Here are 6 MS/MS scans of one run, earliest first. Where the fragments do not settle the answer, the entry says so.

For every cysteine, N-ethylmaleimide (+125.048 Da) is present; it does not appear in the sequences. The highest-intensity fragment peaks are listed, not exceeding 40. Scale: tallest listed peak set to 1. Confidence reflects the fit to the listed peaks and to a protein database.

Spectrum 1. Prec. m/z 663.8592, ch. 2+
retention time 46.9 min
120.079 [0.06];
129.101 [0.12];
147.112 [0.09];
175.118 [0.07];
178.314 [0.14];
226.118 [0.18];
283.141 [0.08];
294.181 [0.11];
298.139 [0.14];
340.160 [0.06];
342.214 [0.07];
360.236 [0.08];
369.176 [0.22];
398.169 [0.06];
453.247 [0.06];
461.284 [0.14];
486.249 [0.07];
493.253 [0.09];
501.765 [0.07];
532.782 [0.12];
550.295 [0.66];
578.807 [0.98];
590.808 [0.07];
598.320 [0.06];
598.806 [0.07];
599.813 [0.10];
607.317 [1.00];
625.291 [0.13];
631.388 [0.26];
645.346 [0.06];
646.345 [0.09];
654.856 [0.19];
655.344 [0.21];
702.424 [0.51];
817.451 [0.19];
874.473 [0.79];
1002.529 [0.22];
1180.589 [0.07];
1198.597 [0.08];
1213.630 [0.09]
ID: IGGPQGDAGLTGRK
ID confidence: 0.99
Elemental formula: C55H95N19O19
Calculated mass: 1325.7052 Da
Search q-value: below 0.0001
Assignments: y1-H2O+ 129.101; y1+ 147.112; PQ internal 226.118; GPQ internal 283.141; GGPQ internal 340.160; y3+ 360.236; PQGD internal 398.169; b5+ 453.247; y4+ 461.284; y10-NH3++ 493.253; y10++ 501.765; y11++ 550.295; y12++ 578.807; b13++ 590.808; y13-H2O++ 598.320; y13-NH3++ 598.806; y13++ 607.317; b7+ 625.291; y6+ 631.388; prec-H2O++ 654.856; prec-NH3++ 655.344; y7+ 702.424; y8+ 817.451; y9+ 874.473; y10+ 1002.529; b13+ 1180.589; y13+ 1213.630

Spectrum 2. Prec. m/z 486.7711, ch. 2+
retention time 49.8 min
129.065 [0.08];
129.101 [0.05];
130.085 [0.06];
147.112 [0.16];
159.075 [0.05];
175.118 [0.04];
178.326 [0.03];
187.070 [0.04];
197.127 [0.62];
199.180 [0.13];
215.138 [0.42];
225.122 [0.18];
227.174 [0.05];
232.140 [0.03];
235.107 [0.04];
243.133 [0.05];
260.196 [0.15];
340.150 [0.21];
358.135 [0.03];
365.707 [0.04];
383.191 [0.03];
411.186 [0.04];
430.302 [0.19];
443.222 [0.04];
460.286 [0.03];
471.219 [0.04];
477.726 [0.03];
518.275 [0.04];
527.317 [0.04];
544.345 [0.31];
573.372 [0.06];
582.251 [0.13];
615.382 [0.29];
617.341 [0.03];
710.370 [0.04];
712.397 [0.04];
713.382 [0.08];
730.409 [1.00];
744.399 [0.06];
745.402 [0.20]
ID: EIDANGLLK
ID confidence: 0.99
Elemental formula: C42H73N11O15
Calculated mass: 971.5288 Da
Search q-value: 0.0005
Assignments: y1-H2O+ 129.101; y1-NH3+ 130.085; y1+ 147.112; DA-CO internal 159.075; DA internal 187.070; LL-CO internal 199.180; a2+ 215.138; b2-H2O+ 225.122; LL internal 227.174; b2+ 243.133; y2+ 260.196; b3-H2O+ 340.150; DANG internal 358.135; y7++ 365.707; b4-H2O+ 411.186; y4+ 430.302; y5-NH3+ 527.317; y5+ 544.345; b6-H2O+ 582.251; y6+ 615.382; y7-H2O+ 712.397; y7-NH3+ 713.382; y7+ 730.409

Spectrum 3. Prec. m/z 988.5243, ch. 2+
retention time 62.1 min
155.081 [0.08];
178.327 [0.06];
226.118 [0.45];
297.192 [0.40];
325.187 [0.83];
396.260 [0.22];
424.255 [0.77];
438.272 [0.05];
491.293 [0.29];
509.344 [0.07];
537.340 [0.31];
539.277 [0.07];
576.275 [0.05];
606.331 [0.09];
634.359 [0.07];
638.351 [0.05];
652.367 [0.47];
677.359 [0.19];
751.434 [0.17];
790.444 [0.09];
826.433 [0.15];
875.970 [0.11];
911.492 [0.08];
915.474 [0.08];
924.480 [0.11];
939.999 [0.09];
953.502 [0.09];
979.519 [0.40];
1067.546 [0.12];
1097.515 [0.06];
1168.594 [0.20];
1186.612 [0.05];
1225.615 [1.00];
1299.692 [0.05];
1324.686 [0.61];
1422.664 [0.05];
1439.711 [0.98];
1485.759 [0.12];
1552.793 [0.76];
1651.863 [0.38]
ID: PGAVVIDVGTNYIADSTRK
ID confidence: 0.99
Elemental formula: C86H142N24O29
Calculated mass: 1975.0375 Da
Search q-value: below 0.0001
Assignments: b2+ 155.081; b3+ 226.118; a4+ 297.192; b4+ 325.187; a5+ 396.260; b5+ 424.255; y4+ 491.293; a6+ 509.344; b6+ 537.340; b7-H2O+ 634.359; b7+ 652.367; y6+ 677.359; b8+ 751.434; y7+ 790.444; y15++ 826.433; y16++ 875.970; y17++ 911.492; b18++ 915.474; y18++ 939.999; y8+ 953.502; prec-H2O++ 979.519; y9+ 1067.546; y10+ 1168.594; b12+ 1186.612; y11+ 1225.615; b13+ 1299.692; y12+ 1324.686; y13+ 1439.711; b15+ 1485.759; y14+ 1552.793; y15+ 1651.863

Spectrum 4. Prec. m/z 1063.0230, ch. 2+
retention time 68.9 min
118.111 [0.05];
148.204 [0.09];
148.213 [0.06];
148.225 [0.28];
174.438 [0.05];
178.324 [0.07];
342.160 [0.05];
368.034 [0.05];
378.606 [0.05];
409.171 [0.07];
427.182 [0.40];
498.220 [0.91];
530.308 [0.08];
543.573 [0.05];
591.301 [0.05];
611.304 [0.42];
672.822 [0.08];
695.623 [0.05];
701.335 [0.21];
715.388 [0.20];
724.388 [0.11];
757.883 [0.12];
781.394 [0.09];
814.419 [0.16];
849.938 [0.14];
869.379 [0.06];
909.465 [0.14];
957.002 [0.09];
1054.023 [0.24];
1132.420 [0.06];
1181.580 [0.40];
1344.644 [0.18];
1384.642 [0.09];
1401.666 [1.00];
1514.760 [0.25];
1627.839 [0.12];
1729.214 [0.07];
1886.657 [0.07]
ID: N(-17.03)DTLALIGYGSQGHGQGLNAR
ID confidence: 0.75
Assignments: b4-H2O+ 409.171; b4+ 427.182; b5+ 498.220; y5+ 530.308; b6+ 611.304; y13++ 672.822; y14++ 701.335; y7+ 715.388; b7+ 724.388; y15++ 757.883; y16++ 814.419; y17++ 849.938; y9+ 909.465; y19++ 957.002; prec-H2O++ 1054.023; y12+ 1181.580; y13+ 1344.644; y14-NH3+ 1384.642; y14+ 1401.666; y15+ 1514.760; y16+ 1627.839

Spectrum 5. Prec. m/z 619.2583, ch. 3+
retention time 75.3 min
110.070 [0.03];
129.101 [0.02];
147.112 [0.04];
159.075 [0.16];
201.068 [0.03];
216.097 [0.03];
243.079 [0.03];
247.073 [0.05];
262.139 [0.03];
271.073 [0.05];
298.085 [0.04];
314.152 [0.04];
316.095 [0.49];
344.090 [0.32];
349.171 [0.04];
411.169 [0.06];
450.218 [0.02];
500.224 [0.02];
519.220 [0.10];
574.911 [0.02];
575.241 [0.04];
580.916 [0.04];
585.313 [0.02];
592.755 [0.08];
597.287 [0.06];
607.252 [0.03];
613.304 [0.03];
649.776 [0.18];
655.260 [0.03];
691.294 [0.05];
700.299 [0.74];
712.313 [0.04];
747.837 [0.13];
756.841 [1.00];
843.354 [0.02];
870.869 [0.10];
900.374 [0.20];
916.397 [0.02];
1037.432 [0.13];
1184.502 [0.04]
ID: N(+0.98)CLTNFHGMDFTSDK
ID confidence: 0.99
Elemental formula: C79H114N20O28S2
Calculated mass: 1854.7553 Da
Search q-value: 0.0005
Species: Rhodotorula toruloides
Assignments: Imm-H 110.070; y1-H2O+ 129.101; y1+ 147.112; TN internal 216.097; MD internal 247.073; y2+ 262.139; a2+ 316.095; b2+ 344.090; y3+ 349.171; y4+ 450.218; TNFH internal 500.224; y9++ 519.220; y14+++ 580.916; y10++ 592.755; y5+ 597.287; y11++ 649.776; y12-H2O++ 691.294; y12++ 700.299; y6+ 712.313; y13-H2O++ 747.837; y13++ 756.841; y7+ 843.354; y14++ 870.869; y8+ 900.374; y9+ 1037.432; y10+ 1184.502

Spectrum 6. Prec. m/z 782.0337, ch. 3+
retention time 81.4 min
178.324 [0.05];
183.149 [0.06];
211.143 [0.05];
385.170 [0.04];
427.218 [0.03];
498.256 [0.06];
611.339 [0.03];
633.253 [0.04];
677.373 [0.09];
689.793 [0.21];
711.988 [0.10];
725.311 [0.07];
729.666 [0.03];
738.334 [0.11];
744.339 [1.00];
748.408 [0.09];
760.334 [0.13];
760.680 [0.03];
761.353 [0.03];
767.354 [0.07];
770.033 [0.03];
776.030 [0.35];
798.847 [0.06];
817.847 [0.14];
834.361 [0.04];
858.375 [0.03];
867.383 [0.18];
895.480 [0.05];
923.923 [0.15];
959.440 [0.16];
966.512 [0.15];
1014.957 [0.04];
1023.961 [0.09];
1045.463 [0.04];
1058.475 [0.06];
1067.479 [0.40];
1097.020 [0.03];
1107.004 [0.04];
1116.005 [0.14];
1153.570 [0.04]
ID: LPSEAIVDTNGAGDAFAGGFLGAR plus a calcium ion in place of two protons (+37.947 Da), site not determined
ID confidence: 0.40
Assignments: a2+ 183.149; b2+ 211.143; PSEA internal 385.170; b4+ 427.218; b5+ 498.256; b6+ 611.339; y7+ 677.373; y22+++ 711.988; y23+++ 744.339; y8+ 748.408; prec-H2O+++ 776.030; y17++ 817.847; y18-H2O++ 858.375; y18++ 867.383; y9+ 895.480; y19++ 923.923; y20++ 959.440; y10+ 966.512; y21-H2O++ 1014.957; y21++ 1023.961; y22-H2O++ 1058.475; y22++ 1067.479; y23-H2O++ 1107.004; y23++ 1116.005

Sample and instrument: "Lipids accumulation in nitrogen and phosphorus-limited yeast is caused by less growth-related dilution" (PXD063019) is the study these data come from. The study's record names Yarrowia lipolytica and Rhodotorula toruloides. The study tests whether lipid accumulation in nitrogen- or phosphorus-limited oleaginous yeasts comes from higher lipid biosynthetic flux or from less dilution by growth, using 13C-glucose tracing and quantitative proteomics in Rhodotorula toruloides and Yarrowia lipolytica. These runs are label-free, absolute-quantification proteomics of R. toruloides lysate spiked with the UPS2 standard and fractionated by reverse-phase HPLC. Cryomilled cells lysed in SDS, reduced, NEM-alkylated, methanol-chloroform precipitated, UPS2 spiked, LysC/trypsin digested, medium-pH reverse-phase fractionated into 24 fractions; label-free DDA on nLC-1200 with Orbitrap Fusion Lumos, 90-min gradient. Recorded for this sample: strain: IFO0880; material: cells; method: label-free data-dependent acquisition, Orbitrap Fusion Lumos. Proteins were cut into peptides with trypsin. Fragmentation technique: HCD.